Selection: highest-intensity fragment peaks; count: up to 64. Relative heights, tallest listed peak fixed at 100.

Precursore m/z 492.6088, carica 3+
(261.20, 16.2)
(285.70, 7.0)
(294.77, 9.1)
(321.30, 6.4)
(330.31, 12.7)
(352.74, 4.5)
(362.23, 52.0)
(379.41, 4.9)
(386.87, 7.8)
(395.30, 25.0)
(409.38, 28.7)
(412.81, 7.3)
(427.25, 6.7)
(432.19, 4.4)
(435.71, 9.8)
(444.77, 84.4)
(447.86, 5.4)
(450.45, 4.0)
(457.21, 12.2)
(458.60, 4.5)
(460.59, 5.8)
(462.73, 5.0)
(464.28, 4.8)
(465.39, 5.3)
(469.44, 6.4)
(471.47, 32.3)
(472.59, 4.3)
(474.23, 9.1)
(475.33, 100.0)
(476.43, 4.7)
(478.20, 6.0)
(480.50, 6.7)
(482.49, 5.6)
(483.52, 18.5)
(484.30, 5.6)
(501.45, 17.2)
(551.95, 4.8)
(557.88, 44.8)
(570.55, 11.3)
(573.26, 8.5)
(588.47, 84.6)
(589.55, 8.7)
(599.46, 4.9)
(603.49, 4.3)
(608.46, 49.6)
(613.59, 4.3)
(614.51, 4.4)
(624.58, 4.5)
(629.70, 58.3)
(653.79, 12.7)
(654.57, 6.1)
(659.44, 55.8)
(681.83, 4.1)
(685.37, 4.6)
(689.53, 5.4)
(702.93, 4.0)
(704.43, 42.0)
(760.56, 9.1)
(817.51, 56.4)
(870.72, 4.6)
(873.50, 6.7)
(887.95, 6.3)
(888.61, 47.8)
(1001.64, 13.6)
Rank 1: KAM[+15.9949]LEDLAILTGGK (confidence 50%); else KAM[+15.9949]LEDIAILTGGK (confidence 50%)
The sequence fits with Ile and with Leu.
Measured neutral mass: 1474.805 Da
Annotation, assuming the first: 261.20 [y3], 294.77 [y6++], 330.31 [y7++], 352.74 [b6++], 362.23 [y4], 386.87 [y8++], 409.38 [b7++], 475.33 [y5], 476.43 [y5 isotope], 501.45 [b9++], 557.88 [b10++], 588.47 [y6], 589.55 [y6 isotope], 608.46 [b11++], 659.44 [y7], 704.43 [b6], 817.51 [b7], 888.61 [b8], 1001.64 [b9]

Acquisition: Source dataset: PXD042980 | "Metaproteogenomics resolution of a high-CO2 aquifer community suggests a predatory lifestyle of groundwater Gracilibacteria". Metaproteogenomics of a high-CO2 cold-water geyser groundwater community enriched in Gracilibacteria, sampled over a 12-day time series. Groundwater was sequentially filtered onto 0.2-µm and 0.1-µm filters; metaproteomes were measured for a time series of 0.2-µm filters, pooled size fractions and a bulk 0.1-µm filter to infer Gracilibacteria lifestyle from expressed proteins. Conditions of this sample: organism: groundwater microbial community; material: filtered groundwater biomass; setting: high-CO2 cold-water geyser groundwater; extract: SDS protein extract, in-gel tryptic digest. Digest: trypsin. MS2 spectra: CID, acquired on LTQ Orbitrap Elite. Fragment masses are of low resolution, good to about 0.5 m/z.